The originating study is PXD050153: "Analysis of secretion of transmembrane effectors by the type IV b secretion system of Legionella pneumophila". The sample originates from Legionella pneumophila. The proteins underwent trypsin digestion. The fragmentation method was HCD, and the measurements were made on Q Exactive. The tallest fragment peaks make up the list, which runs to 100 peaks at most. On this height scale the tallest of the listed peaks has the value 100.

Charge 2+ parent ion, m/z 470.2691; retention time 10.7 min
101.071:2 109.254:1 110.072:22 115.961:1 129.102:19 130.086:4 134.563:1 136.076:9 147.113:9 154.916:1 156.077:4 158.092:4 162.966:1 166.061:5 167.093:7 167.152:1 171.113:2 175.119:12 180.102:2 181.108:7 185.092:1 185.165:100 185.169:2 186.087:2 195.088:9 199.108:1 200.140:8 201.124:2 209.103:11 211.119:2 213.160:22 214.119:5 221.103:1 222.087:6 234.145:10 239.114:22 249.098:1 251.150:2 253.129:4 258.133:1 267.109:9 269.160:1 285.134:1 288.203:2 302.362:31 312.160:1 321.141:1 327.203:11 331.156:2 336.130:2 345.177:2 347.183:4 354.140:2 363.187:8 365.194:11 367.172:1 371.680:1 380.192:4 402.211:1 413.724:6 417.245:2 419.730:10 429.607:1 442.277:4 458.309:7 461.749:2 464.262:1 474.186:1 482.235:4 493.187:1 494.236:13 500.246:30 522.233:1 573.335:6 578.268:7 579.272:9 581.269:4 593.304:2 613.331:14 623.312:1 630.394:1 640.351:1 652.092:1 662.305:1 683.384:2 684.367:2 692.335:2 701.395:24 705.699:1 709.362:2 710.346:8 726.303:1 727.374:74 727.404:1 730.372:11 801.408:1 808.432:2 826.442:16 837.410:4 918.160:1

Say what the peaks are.
185.165 is a2, 727.374 is y6, 500.246 is y4, 213.160 is b2, 239.114 is int(HE-CO), 110.072 is imm(H), 129.102 is y1-H2O, 826.442 is y7, 613.331 is y5, 494.236 is int(NIHE), 327.203 is b3, 365.194 is int(NIH), 234.145 is y2, 267.109 is int(HE), 147.113 is y1, 363.187 is y3, 710.346 is y6-NH3, 413.724 is y7++, 214.119 is int(VN), 482.235 is y4-H2O, 130.086 is y1-NH3, 380.192 is int(IHE), 709.362 is y6-H2O, 251.150 is int(IH), 345.177 is y3-H2O, 336.130 is int(HES-H2O), 354.140 is int(HES), 808.432 is y7-H2O, 461.749 is precursor-NH3++, 249.098 is int(HE-H2O), 464.262 is int(VNIH)

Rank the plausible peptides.
LVNIHESK, 99%

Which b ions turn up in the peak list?
b2 and b3.

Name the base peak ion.
At m/z 185.165: a2, corresponding to the first 2 residues (LV), charge 1+, minus CO.

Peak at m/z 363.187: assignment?
The ion at m/z 363.187 is y3, corresponding to the last 3 residues (ESK), charge 1+.